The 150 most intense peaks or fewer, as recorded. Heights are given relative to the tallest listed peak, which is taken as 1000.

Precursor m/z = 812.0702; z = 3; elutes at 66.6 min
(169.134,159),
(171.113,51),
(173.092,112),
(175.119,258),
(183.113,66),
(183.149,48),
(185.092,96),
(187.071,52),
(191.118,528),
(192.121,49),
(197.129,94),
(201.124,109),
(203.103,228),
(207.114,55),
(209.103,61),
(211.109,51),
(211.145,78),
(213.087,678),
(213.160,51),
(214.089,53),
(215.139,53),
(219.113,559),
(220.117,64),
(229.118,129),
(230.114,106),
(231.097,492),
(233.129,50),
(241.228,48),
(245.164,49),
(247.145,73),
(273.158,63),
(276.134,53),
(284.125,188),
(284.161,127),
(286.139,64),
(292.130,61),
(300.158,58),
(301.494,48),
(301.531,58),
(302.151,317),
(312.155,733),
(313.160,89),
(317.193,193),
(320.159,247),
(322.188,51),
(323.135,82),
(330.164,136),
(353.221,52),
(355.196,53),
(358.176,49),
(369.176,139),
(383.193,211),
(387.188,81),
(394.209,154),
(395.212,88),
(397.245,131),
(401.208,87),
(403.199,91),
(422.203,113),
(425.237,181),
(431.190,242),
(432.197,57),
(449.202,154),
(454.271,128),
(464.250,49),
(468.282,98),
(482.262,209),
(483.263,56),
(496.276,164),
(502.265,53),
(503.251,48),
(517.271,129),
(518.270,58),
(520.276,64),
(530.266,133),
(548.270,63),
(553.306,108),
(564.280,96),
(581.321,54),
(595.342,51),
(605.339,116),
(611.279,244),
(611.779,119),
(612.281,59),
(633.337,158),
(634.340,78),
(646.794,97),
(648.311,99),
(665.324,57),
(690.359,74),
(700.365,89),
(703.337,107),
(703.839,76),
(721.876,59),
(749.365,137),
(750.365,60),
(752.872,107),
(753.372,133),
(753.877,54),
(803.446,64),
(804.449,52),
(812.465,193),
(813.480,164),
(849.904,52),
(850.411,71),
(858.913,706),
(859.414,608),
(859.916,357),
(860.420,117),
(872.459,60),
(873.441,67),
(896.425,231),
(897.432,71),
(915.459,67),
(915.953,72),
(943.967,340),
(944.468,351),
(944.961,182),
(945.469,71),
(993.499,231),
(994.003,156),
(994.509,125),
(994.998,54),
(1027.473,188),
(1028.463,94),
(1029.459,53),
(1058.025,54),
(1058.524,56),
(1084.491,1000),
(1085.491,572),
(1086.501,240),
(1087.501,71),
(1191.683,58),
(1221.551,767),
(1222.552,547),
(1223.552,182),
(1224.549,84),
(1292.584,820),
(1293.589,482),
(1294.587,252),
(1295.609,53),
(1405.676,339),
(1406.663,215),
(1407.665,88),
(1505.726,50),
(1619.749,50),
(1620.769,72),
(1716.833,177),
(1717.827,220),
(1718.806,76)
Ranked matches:
* FATEVGLPDVIAHGMFTMAEAAR (0.99)
Modified residues: none
Molecular formula: C108H168N28O32S2
Calculated monoisotopic mass: 2433.1821 Da
Error: +2.7 ppm
Protein: MaoC family dehydratase (OGH68_21635, A0ABY6I9X3)
Position in protein: 47-69
Observed mass: 2433.189 Da
Residues the ladder does not order: F1-A2, A19-E20
What each peak is: y10 1084.49, y12 1292.58, y11 1221.55, int PDV 312.16, y16^2+ 858.91, int PD 213.09, y16^2+ iso1 859.41, y10 iso1 1085.49, b2 219.11, y11 iso1 1222.55, a2 191.12, int TE 231.10, y12 iso1 1293.59, y16^2+ iso2 859.92, y18^2+ iso1 944.47, y18^2+ 943.97, y13 1405.68, b3-18 302.15, y1 175.12, y12 iso2 1294.59, b3 320.16, y11^2+ 611.28, b4-18 431.19, y10 iso2 1086.50, y8 896.43, y19^2+ 993.50, int TE-28 203.10, y16 iso1 1717.83, int GLPD 383.19, y3 317.19, y9 1027.47, y18^2+ iso2 944.96, y11 iso2 1223.55, int LPDV 425.24, y16 1716.83, int PDVIA 496.28, int PDVIAH 633.34, y19^2+ iso1 994.00, b4 449.20, y7 749.37, int TEV 330.16, b5-18 530.27, y14^2+ iso1 753.37, y5 517.27, int EV 229.12, y19^2+ iso2 994.51, y11^2+ iso1 611.78, y16^2+ iso3 860.42, int AT 173.09, int EV-28 201.12, y14^2+ 752.87, y13^2+ 703.34, y6 648.31, y12^2+ 646.79, int PD-28 185.09, b7-18 700.37, int PDV iso1 313.16, y11 iso3 1224.55, int TEVG 387.19, int PDVIAH iso1 634.34, int LP 211.15, y13^2+ iso1 703.84, y17^2+ iso1 915.95, y16-17^2+ 850.41, y8 iso1 897.43, y18^2+ iso3 945.47, y10 iso3 1087.50, y17^2+ 915.46, b2 iso1 220.12, int EVG 286.14, a5 520.28, b5 548.27, int AH 209.10, y7 iso1 750.37, y11^2+ iso2 612.28, y5 iso1 518.27, b4-18 iso1 432.20, y20^2+ iso1 1058.52, y14^2+ iso2 753.88, y20^2+ 1058.03, int PD iso1 214.09, y16-18^2+ 849.90, int GL 171.11, int VI 213.16, int IAH 322.19, int EV-18 211.11, y15 1619.75, a2 iso1 192.12, int LP-28 183.15

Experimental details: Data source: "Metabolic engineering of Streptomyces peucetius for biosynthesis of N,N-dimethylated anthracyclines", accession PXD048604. The sample analysed here came from Streptomyces peucetius subsp. caesius. Cleavage enzyme: trypsin. The spectra come from Q Exactive HF, and fragmentation was by HCD.